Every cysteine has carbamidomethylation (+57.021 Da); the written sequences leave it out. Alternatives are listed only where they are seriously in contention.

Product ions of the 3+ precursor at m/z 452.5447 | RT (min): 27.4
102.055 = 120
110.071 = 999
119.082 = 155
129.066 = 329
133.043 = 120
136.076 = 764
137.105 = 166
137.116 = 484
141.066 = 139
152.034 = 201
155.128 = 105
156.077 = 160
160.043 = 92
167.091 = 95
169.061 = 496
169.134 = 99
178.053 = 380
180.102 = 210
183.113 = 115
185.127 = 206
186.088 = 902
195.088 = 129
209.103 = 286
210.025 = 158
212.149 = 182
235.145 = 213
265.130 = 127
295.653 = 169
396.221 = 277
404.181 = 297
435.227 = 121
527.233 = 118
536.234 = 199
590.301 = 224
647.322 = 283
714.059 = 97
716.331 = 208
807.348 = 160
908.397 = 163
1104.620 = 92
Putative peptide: GQVYTCGHGPGGR[Label:13C(6)15N(4)] 99%
Mods: a heavy SILAC label on R13
Theoretical neutral mass: 1354.6076 Da
Error: +3.5 ppm
Matched intensity: 57%
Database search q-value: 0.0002
Protein: Inhibitor of Bruton tyrosine kinase (IBTK, Q9P2D0)
Location: 196-208
Stretches of unproven order: G1-Q2, H8-G9, P10-G12
Matched peaks:
102.055 = 120 (?)
110.071 = 999 (immonium H)
119.082 = 155 (?)
129.066 = 329 (?)
133.043 = 120 (immonium C(cam))
136.076 = 764 (immonium Y)
137.105 = 166 (?)
137.116 = 484 (?)
141.066 = 139 (?)
152.034 = 201 (?)
155.128 = 105 (?)
156.077 = 160 (?)
160.043 = 92 (?)
167.091 = 95 (int(GH-CO))
169.061 = 496 (b(2)-NH3)
169.134 = 99 (?)
178.053 = 380 (?)
180.102 = 210 (?)
183.113 = 115 (?)
185.127 = 206 (y(1))
186.088 = 902 (b(2))
195.088 = 129 (int(GH))
209.103 = 286 (?)
210.025 = 158 (?)
212.149 = 182 (?)
235.145 = 213 (?)
265.130 = 127 (?)
295.653 = 169 (y(6)^2)
396.221 = 277 (y(4))
404.181 = 297 (y(8)^2)
435.227 = 121 (?)
527.233 = 118 (y(10)-H2O^2)
536.234 = 199 (y(10)^2)
590.301 = 224 (y(6))
647.322 = 283 (y(7))
714.059 = 97 (?)
716.331 = 208 (?)
807.348 = 160 (y(8))
908.397 = 163 (y(9))
1104.620 = 92 (?)

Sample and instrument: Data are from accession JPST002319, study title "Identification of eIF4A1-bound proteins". Sample organism: Homo sapiens. Experimental condition: strain: HEK293; material: cells; extract: streptavidin pulldown; silac mix: light naive cells vs heavy SBP-tagged eIF4A1-expressing cells. Proteins were cut into peptides with trypsin. Acquired on Q Exactive.